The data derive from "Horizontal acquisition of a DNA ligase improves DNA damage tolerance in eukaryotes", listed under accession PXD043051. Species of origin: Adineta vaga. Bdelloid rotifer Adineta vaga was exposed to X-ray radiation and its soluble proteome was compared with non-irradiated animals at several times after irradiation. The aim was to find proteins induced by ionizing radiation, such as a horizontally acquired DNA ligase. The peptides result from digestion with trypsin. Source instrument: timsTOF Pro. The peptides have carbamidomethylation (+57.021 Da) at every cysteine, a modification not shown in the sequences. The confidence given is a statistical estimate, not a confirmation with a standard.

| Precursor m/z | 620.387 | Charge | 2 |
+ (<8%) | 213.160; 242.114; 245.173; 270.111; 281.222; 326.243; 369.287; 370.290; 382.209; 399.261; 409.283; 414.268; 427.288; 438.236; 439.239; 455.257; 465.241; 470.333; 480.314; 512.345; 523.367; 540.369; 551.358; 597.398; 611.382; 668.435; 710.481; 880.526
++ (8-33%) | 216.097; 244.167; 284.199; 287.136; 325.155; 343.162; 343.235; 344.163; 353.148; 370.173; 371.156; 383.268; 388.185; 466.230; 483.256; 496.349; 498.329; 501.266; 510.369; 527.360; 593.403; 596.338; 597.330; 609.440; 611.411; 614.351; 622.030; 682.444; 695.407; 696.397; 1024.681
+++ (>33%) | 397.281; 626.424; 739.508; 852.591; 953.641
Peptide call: TNATILVIAVPK
Match probability: 99%
Modified residues: none
Calculated mass: 1238.7598 Da
Matched intensity: 66%
Backbone bonds with an ion: 9 of 11
Observed mass: 1238.759 Da
Order taken from the database: T1-N2, P11-K12
Explained peaks:
mz,ion
213.160,int LV
216.097,b2
244.167,y2
270.111,b3-NH3
284.199,int VIA
287.136,b3
326.243,int ILV
343.235,y3
370.173,b4-H2O
371.156,b4-NH3
383.268,int VIAV
388.185,b4
397.281,int LVIA
399.261,int ATIL
414.268,y4
483.256,b5-H2O
501.266,b5
527.360,y5
596.338,b6-H2O
597.330,b6-NH3
611.382,precursor-H2O++
614.351,b6
626.424,y6
695.407,b7-H2O
696.397,b7-NH3
739.508,y7
852.591,y8
880.526,b9-NH3
953.641,y9
1024.681,y10